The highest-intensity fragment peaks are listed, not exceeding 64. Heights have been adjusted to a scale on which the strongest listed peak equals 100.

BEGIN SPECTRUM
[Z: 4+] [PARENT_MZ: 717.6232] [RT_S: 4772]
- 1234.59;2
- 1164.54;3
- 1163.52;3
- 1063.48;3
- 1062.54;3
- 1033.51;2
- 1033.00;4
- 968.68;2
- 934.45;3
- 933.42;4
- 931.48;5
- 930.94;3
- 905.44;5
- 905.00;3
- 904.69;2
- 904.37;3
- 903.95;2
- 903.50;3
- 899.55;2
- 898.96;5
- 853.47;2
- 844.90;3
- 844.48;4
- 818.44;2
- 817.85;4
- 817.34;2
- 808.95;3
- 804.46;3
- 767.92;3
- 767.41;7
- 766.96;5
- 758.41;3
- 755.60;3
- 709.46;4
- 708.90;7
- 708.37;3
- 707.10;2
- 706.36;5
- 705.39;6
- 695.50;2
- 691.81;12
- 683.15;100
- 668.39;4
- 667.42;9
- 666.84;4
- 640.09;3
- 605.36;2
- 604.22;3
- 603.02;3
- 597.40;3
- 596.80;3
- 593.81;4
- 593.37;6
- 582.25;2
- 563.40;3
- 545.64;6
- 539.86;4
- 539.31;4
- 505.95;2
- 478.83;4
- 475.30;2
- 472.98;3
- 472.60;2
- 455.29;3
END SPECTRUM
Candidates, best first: {"[+304.2071]-GK[+304.2071]DFEFTVTATEEVTEHYR": 0.99}
PTMs: a TMTpro tag on the N-terminus and a TMTpro tag on K2 | Elemental formula: C116[13C]14H197N27[15N]4O41 | Calculated mass: 2866.4634 Da | Precursor mass error: +0.1 ppm | Explained intensity: 13% | Cleavages seen: 9 of 18 | Organism: Streptomyces formicae | Measured neutral mass: 2866.464 Da
Peak labels: 475.30 [y3] | 604.22 [y4] | 691.81 [y17+++] | 705.39 [y5] | 804.46 [y6] | 933.42 [y7] | 1062.54 [y8] | 1163.52 [y9] | 1164.54 [y9 M+1] | 1234.59 [y10]

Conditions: The biological source of the sample is Streptomyces formicae. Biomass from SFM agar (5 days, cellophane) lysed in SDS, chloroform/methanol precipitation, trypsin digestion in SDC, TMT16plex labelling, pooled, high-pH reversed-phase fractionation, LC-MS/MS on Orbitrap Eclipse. The sample: material: whole-cell biomass; medium: SFM agar; time: 5 days growth. Proteins were digested with trypsin. Measured on Orbitrap Eclipse (CID). Fragment masses are of low resolution, good to about 0.5 m/z.